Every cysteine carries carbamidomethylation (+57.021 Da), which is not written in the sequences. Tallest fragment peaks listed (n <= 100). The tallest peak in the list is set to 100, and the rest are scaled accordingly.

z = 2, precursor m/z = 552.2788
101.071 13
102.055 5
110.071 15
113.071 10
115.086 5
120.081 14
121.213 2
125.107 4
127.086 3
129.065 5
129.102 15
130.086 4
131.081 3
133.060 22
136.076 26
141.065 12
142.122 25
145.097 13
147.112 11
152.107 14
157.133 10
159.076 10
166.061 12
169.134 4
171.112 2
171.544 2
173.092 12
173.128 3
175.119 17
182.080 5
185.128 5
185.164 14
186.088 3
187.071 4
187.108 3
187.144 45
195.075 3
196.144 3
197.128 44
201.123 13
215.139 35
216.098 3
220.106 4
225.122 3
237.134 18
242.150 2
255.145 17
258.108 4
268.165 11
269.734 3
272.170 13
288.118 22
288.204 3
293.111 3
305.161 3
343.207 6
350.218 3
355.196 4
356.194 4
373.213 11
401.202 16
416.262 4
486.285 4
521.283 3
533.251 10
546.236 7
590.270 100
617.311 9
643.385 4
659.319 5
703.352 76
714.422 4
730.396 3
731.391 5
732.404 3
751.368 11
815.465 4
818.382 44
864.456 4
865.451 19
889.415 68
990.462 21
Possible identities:
- LTADIGCTPR (confidence 99%)
Mods: only the fixed ones
Formula: C45H78N14O16S
Explained intensity: 57%
Cleavages seen: 8 of 9
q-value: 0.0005
Measured neutral mass: 1102.543 Da
Order taken from the database: C7-T8
Ion assignments:
590.270	y5
703.352	y6
889.415	y8
187.144	a2
818.382	y7
197.128	b2-H2O
215.139	b2
288.118	int. TAD
990.462	y9
175.119	y1
255.145	y2-NH3
401.202	b4
272.170	y2
145.097	int. TA-CO
173.092	int. TA
268.165	b3-H2O
533.251	y4
159.076	int. AD-CO
187.071	int. AD
356.194	y3-NH3
171.112	int. IG

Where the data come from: Cleaved with trypsin. Which instrument? Q Exactive.